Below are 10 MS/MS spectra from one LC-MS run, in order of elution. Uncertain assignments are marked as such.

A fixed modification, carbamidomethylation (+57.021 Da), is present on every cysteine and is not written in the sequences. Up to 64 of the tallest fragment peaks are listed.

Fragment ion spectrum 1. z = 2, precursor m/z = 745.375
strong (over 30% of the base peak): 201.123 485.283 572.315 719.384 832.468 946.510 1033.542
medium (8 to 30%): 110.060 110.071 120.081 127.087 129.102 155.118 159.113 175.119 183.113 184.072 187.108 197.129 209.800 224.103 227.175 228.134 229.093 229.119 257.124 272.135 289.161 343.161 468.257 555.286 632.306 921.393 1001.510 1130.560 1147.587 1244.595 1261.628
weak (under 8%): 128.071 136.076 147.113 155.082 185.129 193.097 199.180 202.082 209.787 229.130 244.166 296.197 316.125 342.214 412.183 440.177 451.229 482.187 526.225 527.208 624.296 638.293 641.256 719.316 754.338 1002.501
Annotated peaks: y1 175.119 | y2 289.161 | y4 485.283 | y5 572.315 | y6 719.384 | y7 832.468 | y8 946.510 | y9 1033.542 | y10 1147.587 | y11 1261.628 | b2 229.119 | b3 343.161 | y2-NH3 272.135 | y4-NH3 468.257 | y5-NH3 555.286 | y10-NH3 1130.560 | y11-NH3 1244.595 | b4-NH3 440.177 | b5-H2O 526.225 | b5-NH3 527.208 | b6-NH3 641.256 | b7-NH3 754.338 | a2 201.123 | int NS-H2O 184.072 | int PV 197.129 | int NS 202.082 | int LN 228.134 | int NN 229.093 | int NNS 316.125 | Imm-F 120.081
Call: N(deam)LNNSNLFSPVNR
Probability: 0.98
Other contenders: none
Calculated monoisotopic mass: 1488.7321 Da; Bonds covered: 10 of 12; Taxon: Homo sapiens

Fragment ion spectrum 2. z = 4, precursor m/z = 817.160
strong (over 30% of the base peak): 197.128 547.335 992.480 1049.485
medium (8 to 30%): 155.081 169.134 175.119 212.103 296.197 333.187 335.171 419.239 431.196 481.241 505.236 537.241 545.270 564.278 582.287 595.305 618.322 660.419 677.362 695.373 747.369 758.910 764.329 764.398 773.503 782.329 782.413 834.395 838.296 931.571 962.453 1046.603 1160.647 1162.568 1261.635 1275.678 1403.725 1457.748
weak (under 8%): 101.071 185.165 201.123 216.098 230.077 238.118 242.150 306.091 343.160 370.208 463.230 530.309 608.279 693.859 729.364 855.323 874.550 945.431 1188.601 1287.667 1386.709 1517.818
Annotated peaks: y4 547.335 | y5 660.419 | y6 773.503 | y7 874.550 | y8 931.571 | y9 1046.603 | y10 1160.647 | y11 1275.678 | y12 1403.725 | y13++ 758.910 | b2 155.081 | b5 481.241 | b6 582.287 | b7 695.373 | y4-NH3 530.309 | y12-NH3 1386.709 | y12-NH3++ 693.859 | b4-H2O 335.171 | b5-H2O 463.230 | b6-H2O 564.278 | b7-H2O 677.362 | b8-H2O 764.398 | int LS 201.123 | int PN 212.103 | int ND 230.077 | int IQ 242.150 | int NDI 343.160 | Imm-Q 101.071
Call: PGPTQTLSPNGENNNDIIQDNN(deam)GTIIPFRK
Probability: 0.98
Other contenders: none
Calculated monoisotopic mass: 3264.6011 Da; Bonds covered: 14 of 29; Taxon: Homo sapiens

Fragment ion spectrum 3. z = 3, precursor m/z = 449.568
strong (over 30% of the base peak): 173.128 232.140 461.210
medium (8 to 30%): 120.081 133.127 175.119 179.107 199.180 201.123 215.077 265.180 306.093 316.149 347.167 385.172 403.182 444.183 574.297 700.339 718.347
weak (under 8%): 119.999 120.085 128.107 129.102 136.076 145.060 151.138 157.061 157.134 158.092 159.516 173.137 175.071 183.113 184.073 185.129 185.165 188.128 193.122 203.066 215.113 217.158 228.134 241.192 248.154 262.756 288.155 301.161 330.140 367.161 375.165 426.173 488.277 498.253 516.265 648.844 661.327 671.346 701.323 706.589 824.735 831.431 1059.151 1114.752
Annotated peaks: y1 175.119 | y2 232.140 | y3 347.167 | y4 461.210 | y5 574.297 | y6 661.327 | y7 718.347 | y8 831.431 | b2 201.123 | b3 288.155 | b4 403.182 | b5 516.265 | y1-NH3 158.092 | y2-NH3 215.113 | y3-NH3 330.140 | y4-NH3 444.183 | y7-H2O 700.339 | y7-NH3 701.323 | b2-H2O 183.113 | b4-H2O 385.172 | b5-H2O 498.253 | a2 173.128 | int GS 145.060 | int SD-CO 175.071 | int SD 203.066 | int LN 228.134 | int ISD 316.149
Call: SISDLIGSLNN(deam)GR
Probability: 0.99
Other contenders: none
Calculated monoisotopic mass: 1345.6838 Da; Bonds covered: 11 of 12; Taxon: Homo sapiens

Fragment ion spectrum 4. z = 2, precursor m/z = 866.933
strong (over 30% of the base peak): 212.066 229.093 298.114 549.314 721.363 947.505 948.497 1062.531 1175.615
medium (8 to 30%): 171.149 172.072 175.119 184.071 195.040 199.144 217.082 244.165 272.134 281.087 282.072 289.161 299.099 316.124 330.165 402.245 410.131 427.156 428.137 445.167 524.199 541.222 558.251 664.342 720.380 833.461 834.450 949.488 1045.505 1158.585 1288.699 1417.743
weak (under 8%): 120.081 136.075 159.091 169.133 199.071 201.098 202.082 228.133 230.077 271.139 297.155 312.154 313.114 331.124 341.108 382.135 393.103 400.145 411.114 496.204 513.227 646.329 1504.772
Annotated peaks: y1 175.119 | y2 289.161 | y3 402.245 | y4 549.314 | y5 664.342 | y6 721.363 | y7 834.450 | y9 1062.531 | y10 1175.615 | y11 1288.699 | y12 1417.743 | y13 1504.772 | b2 229.093 | b3 316.124 | b4 445.167 | b5 558.251 | y2-NH3 272.134 | y9-NH3 1045.505 | y10-NH3 1158.585 | b2-NH3 212.066 | b3-H2O 298.114 | b3-NH3 299.099 | b4-H2O 427.156 | b4-NH3 428.137 | b5-NH3 541.222 | a2 201.098 | int NS-H2O 184.071 | int SE-H2O 199.071 | int NS 202.082 | int SE 217.082 | int LN 228.133 | int SEL-H2O 312.154 | int NSE-H2O 313.114 | int SEL 330.165 | int NSE 331.124 | Imm-F 120.081
Call: NNSELLNNLGN(deam)FINR
Probability: 0.95
Other contenders: none
Calculated monoisotopic mass: 1731.8540 Da; Bonds covered: 12 of 14; Taxon: Homo sapiens

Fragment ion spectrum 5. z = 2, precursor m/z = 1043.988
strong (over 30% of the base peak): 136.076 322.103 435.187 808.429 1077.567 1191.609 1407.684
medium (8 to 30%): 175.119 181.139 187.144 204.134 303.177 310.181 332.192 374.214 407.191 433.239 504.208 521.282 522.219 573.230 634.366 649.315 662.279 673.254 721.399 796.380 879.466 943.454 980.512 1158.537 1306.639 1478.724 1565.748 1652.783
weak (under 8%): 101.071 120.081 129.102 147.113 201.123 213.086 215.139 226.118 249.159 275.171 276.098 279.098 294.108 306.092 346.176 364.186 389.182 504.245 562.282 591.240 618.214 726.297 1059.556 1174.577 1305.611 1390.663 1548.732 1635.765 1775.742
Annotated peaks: y1 175.119 | y2 303.177 | y3 374.214 | y4 521.282 | y5 634.366 | y6 721.399 | y7 808.429 | y8 879.466 | y9 980.512 | y10 1077.567 | y11 1191.609 | y12 1306.639 | y13 1407.684 | y14 1478.724 | y15 1565.748 | y16 1652.783 | b2 322.103 | b3 435.187 | b4 522.219 | y10-H2O 1059.556 | y11-NH3 1174.577 | y13-NH3 1390.663 | y15-NH3 1548.732 | y16-NH3 1635.765 | b4-H2O 504.208 | b5-H2O 591.240 | b6-H2O 662.279 | a2 294.108 | a3 407.191 | int LS 201.123 | int YLS-H2O 346.176 | int YLS 364.186 | Imm-Q 101.071 | Imm-F 120.081 | Imm-Y 136.076
Call: (carb)-DYLSSATDNPTASSLFAQR
Probability: 0.99
Other contenders: none
Calculated monoisotopic mass: 2085.9603 Da; Bonds covered: 17 of 18; Taxon: Homo sapiens

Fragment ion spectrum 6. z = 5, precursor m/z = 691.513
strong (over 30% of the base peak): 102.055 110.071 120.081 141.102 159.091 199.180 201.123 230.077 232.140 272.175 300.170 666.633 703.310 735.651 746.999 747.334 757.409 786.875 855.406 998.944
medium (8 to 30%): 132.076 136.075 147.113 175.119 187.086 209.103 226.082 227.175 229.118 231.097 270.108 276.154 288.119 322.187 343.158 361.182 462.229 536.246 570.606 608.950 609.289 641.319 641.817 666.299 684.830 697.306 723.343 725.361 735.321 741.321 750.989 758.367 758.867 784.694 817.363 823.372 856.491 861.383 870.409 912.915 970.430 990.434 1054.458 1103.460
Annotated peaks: y1 175.119 | y2 232.140 | y3 361.182 | y8++ 536.246 | y10++ 641.319 | y11++ 684.830 | y12++ 758.367 | y13++ 786.875 | y14++ 855.406 | y14+++ 570.606 | y15++ 912.915 | y15+++ 608.950 | y16++ 970.430 | y17++ 998.944 | y17+++ 666.299 | y19+++ 746.999 | y20+++ 784.694 | b2 300.170 | y8-NH3 1054.458 | y17-NH3++ 990.434 | b6-H2O 725.361 | a2 272.175 | int LD-CO 201.123 | int LD 229.118 | int DN 230.077 | int TE 231.097 | int LDN 343.158 | Imm-E 102.055 | Imm-H 110.071 | Imm-F 120.081 | Imm-W 159.091 | y15+++ 13C 609.289 | y10++ 13C 641.817 | y17+++ 13C 666.633 | y19+++ 13C 747.334 | y12++ 13C 758.867
Call: LWLDNTENDLNQGDDHGFSPLHWACREGR at M+1
Probability: 0.25
Other contenders: LWLDNTEN(deam)DLNQGDDHGFSPLHWACREGR - 0.20; LWLDNTENDLN(deam)QGDDHGFSPLHWACREGR - 0.20; LWLDNTENDLNQ(deam)GDDHGFSPLHWACREGR - 0.10; something else - 0.25

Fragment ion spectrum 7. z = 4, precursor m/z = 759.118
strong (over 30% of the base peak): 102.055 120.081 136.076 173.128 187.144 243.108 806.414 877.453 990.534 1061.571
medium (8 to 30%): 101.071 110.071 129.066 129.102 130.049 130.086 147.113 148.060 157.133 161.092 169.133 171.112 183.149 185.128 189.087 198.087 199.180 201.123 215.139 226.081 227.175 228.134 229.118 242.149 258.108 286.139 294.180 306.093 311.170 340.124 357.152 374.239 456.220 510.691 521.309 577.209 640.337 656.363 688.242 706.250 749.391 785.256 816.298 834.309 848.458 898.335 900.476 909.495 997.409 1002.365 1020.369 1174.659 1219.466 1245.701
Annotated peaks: y1 147.113 | y3 374.239 | y4 521.309 | y6 749.391 | y7 806.414 | y8 877.453 | y9 990.534 | y10 1061.571 | y11 1174.659 | y12 1245.701 | b2 189.087 | b6 577.209 | b7 706.250 | b8 834.309 | b10 1020.369 | b13 1219.466 | y1-H2O 129.102 | y1-NH3 130.086 | b7-H2O 688.242 | b8-H2O 816.298 | b10-H2O 1002.365 | a2 161.092 | int GA 129.066 | int AI-CO 157.133 | int VA 171.112 | int AI 185.128 | int IN 228.134 | int GAI 242.149 | int NQ 243.108 | int EQ 258.108 | int NQN 357.152 | int NQNV 456.220 | Imm-Q 101.071 | Imm-E 102.055 | Imm-F 120.081
Call: TSGSDEEQEGAGAINQNVALAIAGNNFNLK at M+1
Probability: 0.65
Other contenders: TSGSDEEQEGAGAIN(deam)QNVALAIAGNNFNLK - 0.10; TSGSDEEQEGAGAINQN(deam)VALAIAGNNFNLK - 0.10; TSGSDEEQEGAGAINQ(deam)NVALAIAGNNFNLK - 0.05
Taxon: Homo sapiens

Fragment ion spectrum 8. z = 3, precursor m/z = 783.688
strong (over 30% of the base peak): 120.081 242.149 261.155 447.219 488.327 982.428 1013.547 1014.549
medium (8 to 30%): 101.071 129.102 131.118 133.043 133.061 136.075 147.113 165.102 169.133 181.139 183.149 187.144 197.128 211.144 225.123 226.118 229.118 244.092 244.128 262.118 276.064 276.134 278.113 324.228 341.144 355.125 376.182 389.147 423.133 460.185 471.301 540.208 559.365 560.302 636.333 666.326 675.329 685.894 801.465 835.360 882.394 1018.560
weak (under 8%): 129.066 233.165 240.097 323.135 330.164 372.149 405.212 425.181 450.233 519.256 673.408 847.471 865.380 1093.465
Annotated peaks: y1 147.113 | y2 261.155 | y3 376.182 | y4 447.219 | y5 560.302 | y6 675.329 | y7 835.360 | y8 982.428 | b2 242.149 | b3 405.212 | b4 519.256 | b5 666.326 | b7 882.394 | y1-H2O 129.102 | y2-NH3 244.128 | b2-NH3 225.123 | int DTI 330.164 | int DQQ 372.149 | int CDL 389.147 | int FCD 423.133 | int YNF 425.181 | int CDLA 460.185 | int YNFD 540.208 | Imm-Q 101.071 | Imm-F 120.081 | Imm-C(cam) 133.043 | Imm-Y 136.075
Call: LQYNFDTIDQQFCDLADNK at M+1
Probability: 0.90
Other contenders: none
Calculated monoisotopic mass: 2347.0427 Da; Bonds covered: 13 of 18; Taxon: Homo sapiens

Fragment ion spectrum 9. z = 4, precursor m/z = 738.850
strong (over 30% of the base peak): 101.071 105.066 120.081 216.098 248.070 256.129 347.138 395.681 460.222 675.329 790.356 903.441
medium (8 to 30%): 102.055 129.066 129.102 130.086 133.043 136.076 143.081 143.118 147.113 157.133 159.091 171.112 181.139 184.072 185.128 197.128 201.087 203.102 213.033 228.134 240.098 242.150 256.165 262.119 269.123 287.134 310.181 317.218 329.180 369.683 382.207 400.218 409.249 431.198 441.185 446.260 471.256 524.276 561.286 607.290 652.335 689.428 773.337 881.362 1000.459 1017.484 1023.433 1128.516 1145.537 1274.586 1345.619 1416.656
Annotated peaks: y1 147.113 | y3 317.218 | y4 446.260 | y5 561.286 | y6 675.329 | y7 790.356 | y7++ 395.681 | y8 903.441 | y9 1017.484 | y10 1145.537 | y11 1274.586 | y12 1345.619 | y13 1416.656 | b2 248.070 | b3 347.138 | b4 460.222 | b5 607.290 | b7 881.362 | b9 1023.433 | y1-H2O 129.102 | y1-NH3 130.086 | y7-NH3 773.337 | y9-NH3 1000.459 | y10-NH3 1128.516 | int AA 143.081 | int GL-CO 143.118 | int AL-CO 157.133 | int GL 171.112 | int AL 185.128 | int AE 201.087 | int SQ 216.098 | int NL 228.134 | int QI 242.150 | int AAL 256.165 | int FN 262.119 | int ASQ-H2O 269.123 | int ASQ 287.134 | int SQI 329.180 | int LASQ 400.218 | Imm-Q 101.071 | Imm-E 102.055 | Imm-F 120.081 | Imm-C(cam) 133.043
Call: SCVLFNCAALASQIAAEQNLDNDEGLK at M+1
Probability: 0.80
Other contenders: SCVLFNCAALASQ(deam)IAAEQNLDNDEGLK - 0.10
Taxon: Homo sapiens

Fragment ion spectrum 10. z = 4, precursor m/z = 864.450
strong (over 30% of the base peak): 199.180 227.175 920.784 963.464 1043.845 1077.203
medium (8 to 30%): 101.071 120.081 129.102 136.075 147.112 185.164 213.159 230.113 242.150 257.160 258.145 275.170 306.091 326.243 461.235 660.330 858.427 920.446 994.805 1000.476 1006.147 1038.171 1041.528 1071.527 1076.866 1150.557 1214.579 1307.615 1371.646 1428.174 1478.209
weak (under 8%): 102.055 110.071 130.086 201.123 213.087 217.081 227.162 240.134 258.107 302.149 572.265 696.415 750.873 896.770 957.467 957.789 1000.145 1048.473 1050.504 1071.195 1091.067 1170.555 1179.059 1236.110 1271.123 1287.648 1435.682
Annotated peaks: y1 147.112 | y2 275.170 | y4 461.235 | y6 660.330 | y9 1048.473 | y22+++ 858.427 | y23+++ 896.770 | y24+++ 920.446 | y25+++ 963.464 | y26+++ 1006.147 | y27+++ 1043.845 | y28+++ 1076.866 | b2 227.175 | b3 326.243 | y1-H2O 129.102 | y1-NH3 130.086 | y2-H2O 257.160 | y2-NH3 258.145 | y5-NH3 572.265 | y24-NH3++ 1371.646 | y25-H2O++ 1435.682 | a2 199.180 | int LV-CO 185.164 | int SI 201.123 | int LV 213.159 | int QE-CO 230.113 | int LQ 242.150 | int QE 258.107 | Imm-Q 101.071 | Imm-E 102.055 | y24+++ 13C 920.784 | y28+++ 13C 1077.203
Call: LLVLQEADSIRQQELSALRQDMQEAQGEQK
Probability: 0.90
Other contenders: none
Calculated monoisotopic mass: 3453.7522 Da; Bonds covered: 12 of 29; Taxon: Homo sapiens

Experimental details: The biological material was derived from Homo sapiens. The study maps site-specific nuclear protein phosphorylation in resting T lymphocytes and in T lymphocytes stimulated with IL-2 for five minutes. SILAC labelling mixes both states in every run, and phosphopeptides were enriched with TiO2. The experiment was done in three biological replicates, each fractionated into several runs. Sample conditions: material: T lymphocyte nuclei; extract: TiO2 phosphopeptide enrichment; silac mix: resting vs IL-2 stimulated 5 min. For digestion, trypsin was used. Fragmentation mode: HCD.